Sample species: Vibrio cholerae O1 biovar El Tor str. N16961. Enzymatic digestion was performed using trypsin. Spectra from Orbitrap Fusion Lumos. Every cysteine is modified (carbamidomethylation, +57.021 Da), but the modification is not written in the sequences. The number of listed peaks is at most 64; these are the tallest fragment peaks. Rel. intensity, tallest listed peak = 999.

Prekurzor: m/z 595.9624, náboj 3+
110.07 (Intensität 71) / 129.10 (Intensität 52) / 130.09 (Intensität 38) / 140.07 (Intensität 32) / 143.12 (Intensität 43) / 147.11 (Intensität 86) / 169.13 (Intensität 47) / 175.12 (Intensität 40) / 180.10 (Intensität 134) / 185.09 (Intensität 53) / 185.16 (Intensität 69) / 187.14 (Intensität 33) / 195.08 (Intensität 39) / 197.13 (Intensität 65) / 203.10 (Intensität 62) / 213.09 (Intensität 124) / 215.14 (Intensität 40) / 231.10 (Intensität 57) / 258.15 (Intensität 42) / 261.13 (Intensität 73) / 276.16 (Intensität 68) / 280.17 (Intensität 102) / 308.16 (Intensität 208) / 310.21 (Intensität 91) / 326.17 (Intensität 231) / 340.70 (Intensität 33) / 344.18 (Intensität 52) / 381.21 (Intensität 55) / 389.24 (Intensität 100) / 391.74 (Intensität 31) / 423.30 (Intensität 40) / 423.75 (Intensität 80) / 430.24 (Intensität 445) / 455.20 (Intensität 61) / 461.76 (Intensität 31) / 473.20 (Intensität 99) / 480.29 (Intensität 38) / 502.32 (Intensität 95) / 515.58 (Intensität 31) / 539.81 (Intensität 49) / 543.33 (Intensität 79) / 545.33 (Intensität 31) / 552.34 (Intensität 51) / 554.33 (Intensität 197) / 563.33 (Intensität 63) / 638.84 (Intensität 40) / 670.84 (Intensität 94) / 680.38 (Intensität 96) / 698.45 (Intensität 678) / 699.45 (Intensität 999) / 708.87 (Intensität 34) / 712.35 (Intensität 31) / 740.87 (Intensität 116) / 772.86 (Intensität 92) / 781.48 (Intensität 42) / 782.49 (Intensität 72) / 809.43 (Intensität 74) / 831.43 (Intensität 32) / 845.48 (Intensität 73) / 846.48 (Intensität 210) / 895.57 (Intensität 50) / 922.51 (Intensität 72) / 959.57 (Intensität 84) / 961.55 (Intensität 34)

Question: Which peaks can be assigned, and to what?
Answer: 110.07 (immonium H) | 175.12 (y1) | 340.70 (y6++) | 430.24 (y4) | 461.76 (y8++) | 515.58 (y14+++) | 539.81 (y10++) | 543.33 (y5) | 638.84 (y12-CH4SO++) | 670.84 (y12++) | 680.38 (y6) | 740.87 (y14-CH4SO++) | 772.86 (y14++) | 809.43 (y7) | 922.51 (y8)

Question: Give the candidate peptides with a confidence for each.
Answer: AGLGM[Oxidation]M[Oxidation]DGVLEHIPSAR (probable, 90%)
Another precursor seems to contribute: ETLM[Oxidation]PVLLEK, charge 2, m/z 594.83; its peaks: 147.11 (y1) | 231.10 (b2) | 276.16 (y2) | 344.18 (b3) | 389.24 (y3) | 502.32 (y4) | 698.45 (y6) | 845.48 (y7)